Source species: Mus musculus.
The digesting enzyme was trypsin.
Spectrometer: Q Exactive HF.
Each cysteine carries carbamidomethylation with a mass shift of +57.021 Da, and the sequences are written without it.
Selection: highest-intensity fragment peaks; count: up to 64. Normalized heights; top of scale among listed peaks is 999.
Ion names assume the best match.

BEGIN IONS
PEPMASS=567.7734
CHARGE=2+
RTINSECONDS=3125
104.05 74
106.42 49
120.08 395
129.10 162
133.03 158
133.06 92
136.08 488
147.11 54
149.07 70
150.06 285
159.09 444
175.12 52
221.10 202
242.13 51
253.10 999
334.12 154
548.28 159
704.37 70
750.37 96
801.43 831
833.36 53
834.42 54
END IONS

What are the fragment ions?
y1 +K 147.11 | y4 +SQW 548.28 | y6 +GV 704.37 | y7 +P 801.43 | b2 +WM[+15.9949] 334.12 | y1-H2O 129.10 | imm. M 104.05 | imm. W 159.09

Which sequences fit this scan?
WM[+15.9949]PGVSQWK
Confidence: 0.99

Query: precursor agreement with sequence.
Referenced to the computed m/z of 567.7737, the error is -0.5 ppm.

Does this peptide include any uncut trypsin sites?
None were missed.

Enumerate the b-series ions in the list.
b2.